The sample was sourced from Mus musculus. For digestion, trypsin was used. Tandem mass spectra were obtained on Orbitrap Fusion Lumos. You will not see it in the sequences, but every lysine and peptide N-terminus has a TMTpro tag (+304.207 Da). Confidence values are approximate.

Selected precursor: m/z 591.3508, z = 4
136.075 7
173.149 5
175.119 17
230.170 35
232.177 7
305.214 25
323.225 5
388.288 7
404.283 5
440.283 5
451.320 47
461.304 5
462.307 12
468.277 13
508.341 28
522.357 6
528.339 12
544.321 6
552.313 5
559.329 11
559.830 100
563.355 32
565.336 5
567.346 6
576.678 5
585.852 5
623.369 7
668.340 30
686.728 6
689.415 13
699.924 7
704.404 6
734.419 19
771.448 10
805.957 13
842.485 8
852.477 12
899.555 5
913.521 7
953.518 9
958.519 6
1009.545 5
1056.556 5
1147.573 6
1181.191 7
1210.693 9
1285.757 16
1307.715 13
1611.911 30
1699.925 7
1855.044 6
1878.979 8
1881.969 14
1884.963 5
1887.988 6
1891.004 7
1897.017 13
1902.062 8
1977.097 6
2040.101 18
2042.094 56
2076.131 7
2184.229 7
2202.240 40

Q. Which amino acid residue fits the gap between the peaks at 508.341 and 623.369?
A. The step is 115.028; aspartate (D) has residue mass 115.027 and matches it.

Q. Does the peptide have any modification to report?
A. Negative.

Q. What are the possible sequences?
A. YKYEDKDGK, 0.99

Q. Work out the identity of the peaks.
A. 136.075 is imm. Y, 305.214 is tag ion, 440.283 is a1, 451.320 is y1, 468.277 is b1, 508.341 is y2, 528.339 is y4(2+), 585.852 is y5(2+), 623.369 is y3, 1307.715 is b5, 1855.044 is b7

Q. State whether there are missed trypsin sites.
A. The chain stayed uncut after K2 and K6, which makes 2.

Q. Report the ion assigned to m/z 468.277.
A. mz=468.277; ion=b1; description=the first residue (Y), charge 1+